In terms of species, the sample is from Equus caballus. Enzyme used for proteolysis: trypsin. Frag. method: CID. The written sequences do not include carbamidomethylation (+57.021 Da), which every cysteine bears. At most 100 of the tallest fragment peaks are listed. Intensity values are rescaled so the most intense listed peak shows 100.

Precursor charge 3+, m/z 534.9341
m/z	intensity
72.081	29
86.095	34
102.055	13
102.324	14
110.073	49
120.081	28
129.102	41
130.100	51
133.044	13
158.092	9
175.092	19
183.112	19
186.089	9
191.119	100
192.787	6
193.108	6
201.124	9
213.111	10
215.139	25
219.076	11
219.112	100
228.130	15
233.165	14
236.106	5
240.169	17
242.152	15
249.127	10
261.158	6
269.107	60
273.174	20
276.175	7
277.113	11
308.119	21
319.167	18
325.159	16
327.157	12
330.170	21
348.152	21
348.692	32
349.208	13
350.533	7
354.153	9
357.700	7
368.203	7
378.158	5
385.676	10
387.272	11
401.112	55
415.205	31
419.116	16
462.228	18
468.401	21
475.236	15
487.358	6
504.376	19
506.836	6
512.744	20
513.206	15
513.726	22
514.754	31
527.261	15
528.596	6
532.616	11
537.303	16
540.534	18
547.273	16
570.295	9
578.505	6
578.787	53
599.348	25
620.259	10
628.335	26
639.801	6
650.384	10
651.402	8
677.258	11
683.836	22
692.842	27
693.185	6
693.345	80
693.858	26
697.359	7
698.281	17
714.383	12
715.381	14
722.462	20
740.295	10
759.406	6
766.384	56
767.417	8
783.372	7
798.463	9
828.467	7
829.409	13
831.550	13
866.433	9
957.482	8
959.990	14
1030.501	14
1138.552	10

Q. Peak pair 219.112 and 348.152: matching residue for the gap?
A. Difference 129.040, in line with glutamate (E) (residue mass 129.043).

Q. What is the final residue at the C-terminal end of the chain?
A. That is lysine (K).

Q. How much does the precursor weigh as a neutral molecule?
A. In daltons, 1601.780, from (m/z − 1.00728) × 3.

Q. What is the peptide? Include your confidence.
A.
* AFEVQAQDPNRAEK	near certain

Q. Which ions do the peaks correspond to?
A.
  219.112 b2
  191.119 a2
  766.384 y13++
  578.787 y10++
  129.102 y1-H2O
  348.692 y6-H2O++
  514.754 y9++
  415.205 y7++
  72.081 V immonium
  120.081 F immonium
  692.842 y12++
  628.335 y11++
  683.836 y12-H2O++
  330.170 y3-NH3
  348.152 b3
  462.228 y12+++
  102.055 E immonium
  829.409 y7
  714.383 y6
  1138.552 y10-H2O
  957.482 y8
  697.359 y6-NH3
  357.700 y6++
  368.203 internal PNR